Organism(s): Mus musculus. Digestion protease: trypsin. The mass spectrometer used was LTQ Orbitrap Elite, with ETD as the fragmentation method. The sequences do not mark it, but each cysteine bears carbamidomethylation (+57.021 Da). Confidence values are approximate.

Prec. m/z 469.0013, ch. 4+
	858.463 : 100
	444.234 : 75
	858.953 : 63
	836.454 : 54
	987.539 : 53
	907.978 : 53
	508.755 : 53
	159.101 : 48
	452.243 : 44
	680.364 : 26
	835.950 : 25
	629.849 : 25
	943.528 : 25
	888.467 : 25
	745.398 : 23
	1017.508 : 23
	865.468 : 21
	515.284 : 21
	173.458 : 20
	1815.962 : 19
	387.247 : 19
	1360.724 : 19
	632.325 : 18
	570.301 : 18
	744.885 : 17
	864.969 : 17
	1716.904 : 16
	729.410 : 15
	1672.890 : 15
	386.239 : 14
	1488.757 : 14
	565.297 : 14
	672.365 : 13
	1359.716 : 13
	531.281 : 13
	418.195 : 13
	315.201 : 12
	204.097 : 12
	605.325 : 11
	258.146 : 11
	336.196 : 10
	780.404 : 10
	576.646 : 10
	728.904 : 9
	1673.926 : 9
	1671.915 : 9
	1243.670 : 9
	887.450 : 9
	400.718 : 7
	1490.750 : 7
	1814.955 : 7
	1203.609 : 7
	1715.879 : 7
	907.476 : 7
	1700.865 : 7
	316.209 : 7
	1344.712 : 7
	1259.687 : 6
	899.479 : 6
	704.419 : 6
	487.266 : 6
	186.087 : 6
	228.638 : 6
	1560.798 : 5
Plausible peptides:
- EGDVLTLLESEREARR, probability 0.99
Matched intensity: 59%; Bonds covered: 14 of 15; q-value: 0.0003; Protein: Small ribosomal subunit protein eS28 (Rps28, P62858); Position in protein: 52-67; Organism: Mus musculus; Precursor neutral mass: 1871.976 Da; Residues the ladder does not order: D3-V4
Labelled peaks: z1+ at 159.101, c2+ at 204.097, z4++ at 258.146, z2+ at 315.201, z2+H+ at 316.209, z5++ at 336.196, z3+ at 386.239, z3+H+ at 387.247, z6++ at 400.718, c4+ at 418.195, z7++ at 444.234, z8++ at 508.755, z4+ at 515.284, c5+ at 531.281, z9++ at 565.297, z15+++ at 576.646, c6+ at 632.325, z11++ at 672.365, c12++ at 680.364, z12++ at 728.904, z12++ 13C at 729.410, c13++ at 744.885, c14++ at 780.404, z14++ at 835.950, c15++ at 858.463, z7+ at 887.450, z7+H+ at 888.467, c9+ at 987.539, z8+H+ at 1017.508, c11+ at 1203.609, c12+ at 1359.716, c12+ 13C at 1360.724, c13+ at 1488.757, z14+H+ at 1671.915, c15+ at 1715.879